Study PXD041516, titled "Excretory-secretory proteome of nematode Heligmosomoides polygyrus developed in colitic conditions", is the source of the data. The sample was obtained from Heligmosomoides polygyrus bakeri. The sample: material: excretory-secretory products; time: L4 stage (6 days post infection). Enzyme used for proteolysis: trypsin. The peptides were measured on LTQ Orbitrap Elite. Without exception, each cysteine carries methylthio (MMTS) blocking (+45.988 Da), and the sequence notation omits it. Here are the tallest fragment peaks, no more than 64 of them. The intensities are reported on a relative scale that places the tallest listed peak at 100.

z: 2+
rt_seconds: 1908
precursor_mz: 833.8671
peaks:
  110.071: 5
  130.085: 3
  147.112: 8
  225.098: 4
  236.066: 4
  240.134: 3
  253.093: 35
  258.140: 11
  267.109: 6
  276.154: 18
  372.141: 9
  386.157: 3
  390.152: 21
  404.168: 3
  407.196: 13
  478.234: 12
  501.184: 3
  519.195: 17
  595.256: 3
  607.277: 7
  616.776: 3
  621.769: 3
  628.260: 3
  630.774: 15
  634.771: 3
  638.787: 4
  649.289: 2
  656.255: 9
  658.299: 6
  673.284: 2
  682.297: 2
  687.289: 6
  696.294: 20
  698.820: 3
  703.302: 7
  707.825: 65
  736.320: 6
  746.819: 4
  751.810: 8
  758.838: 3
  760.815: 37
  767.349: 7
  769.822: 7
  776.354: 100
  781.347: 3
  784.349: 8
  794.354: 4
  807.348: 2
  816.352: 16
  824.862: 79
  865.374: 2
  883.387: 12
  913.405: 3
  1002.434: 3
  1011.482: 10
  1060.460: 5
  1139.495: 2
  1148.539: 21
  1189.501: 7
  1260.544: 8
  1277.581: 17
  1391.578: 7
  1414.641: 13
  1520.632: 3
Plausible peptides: {"DHHEHKFEEAMEK": "very high, 99%"}
Chemical formula: C71H103N21O24S
Share of listed intensity explained: 88%
Source protein: F-BAR domain-containing protein (HPBE_LOCUS9834, A0A3P7ZEG5)
Taxon: Heligmosomoides polygyrus
Stretches of unproven order: none
Ions assigned: H immonium (110.07), y1-NH3 (130.09), y1 (147.11), a2 (225.10), b2 (253.09), int(HE) (267.11), y2 (276.15), b3-H2O (372.14), int(HHE-H2O) (386.16), b3 (390.15), int(HHE) (404.17), y3 (407.20), y4 (478.23), b4-H2O (501.18), b4 (519.20), b9^2 (595.26), y5 (607.28), b10-H2O^2 (621.77), a5 (628.26), b10^2 (630.77), b5 (656.26), b11-H2O^2 (687.29), b11^2 (696.29), y11-H2O^2 (698.82), y11^2 (707.83), y6 (736.32), b12-H2O^2 (751.81), b12^2 (760.82), y12-H2O^2 (767.35), y12^2 (776.35), b6 (784.35), parent-H2O^2 (824.86), y7-H2O (865.37), y7 (883.39), b7-H2O (913.41), y8 (1011.48), b8 (1060.46), y9 (1148.54), b9 (1189.50), b10 (1260.54), y10 (1277.58), b11 (1391.58), y11 (1414.64), b12 (1520.63)